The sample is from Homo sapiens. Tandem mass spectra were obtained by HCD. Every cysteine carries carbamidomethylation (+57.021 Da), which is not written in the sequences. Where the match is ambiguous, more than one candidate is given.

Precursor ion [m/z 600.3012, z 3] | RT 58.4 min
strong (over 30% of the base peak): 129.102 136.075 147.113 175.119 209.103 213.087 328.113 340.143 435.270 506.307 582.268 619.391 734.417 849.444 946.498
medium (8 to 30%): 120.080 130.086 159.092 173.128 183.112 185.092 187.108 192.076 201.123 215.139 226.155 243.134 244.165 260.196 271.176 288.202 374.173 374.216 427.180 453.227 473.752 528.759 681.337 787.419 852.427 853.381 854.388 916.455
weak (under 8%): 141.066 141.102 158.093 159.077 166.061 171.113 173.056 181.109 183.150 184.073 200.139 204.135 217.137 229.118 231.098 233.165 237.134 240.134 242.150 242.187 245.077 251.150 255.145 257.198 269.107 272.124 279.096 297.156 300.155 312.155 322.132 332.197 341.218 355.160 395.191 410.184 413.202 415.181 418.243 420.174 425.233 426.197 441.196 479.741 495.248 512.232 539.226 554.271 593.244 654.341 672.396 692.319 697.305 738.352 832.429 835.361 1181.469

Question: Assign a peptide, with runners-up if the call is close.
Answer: AHMLEVGDPDDLAFLR
Reliability: confident, 99%

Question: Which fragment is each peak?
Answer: y(1) 175.119, y(2) 288.202, y(3) 435.270, y(4) 506.307, y(5) 619.391, y(6) 734.417, y(7) 849.444, y(8) 946.498, y(8)(2+) 473.752, b(2) 209.103, b(3) 340.143, b(4) 453.227, b(5) 582.268, b(6) 681.337, b(7) 738.352, b(8) 853.381, y(1)-NH3 158.093, y(2)-NH3 271.176, y(3)-NH3 418.243, b(3)-H2O 322.132, a(2) 181.109, a(4) 425.233, a(5) 554.271, int. GD 173.056, int. DP-CO 185.092, int. EV-CO 201.123, int. DP 213.087, int. LE-CO 215.139, int. EV 229.118, int. LE 243.134, int. HM 269.107, int. VGD 272.124, int. DLA 300.155, int. DPD 328.113, int. LAF 332.197, int. MLE 374.173, int. DDLA 415.181, int. PDDL 441.196, int. PDDLA 512.232, imm. F 120.080, b(8) 13C 854.388

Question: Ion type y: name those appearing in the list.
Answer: y1, y2, y3, y4, y5, y6, y7 and y8.

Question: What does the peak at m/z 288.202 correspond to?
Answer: Assignment for m/z 288.202: y(2), i.e. the last 2 residues (LR), charge 1+.

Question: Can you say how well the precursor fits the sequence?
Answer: Calculation gives m/z 600.2979, hence an error of +5.4 ppm.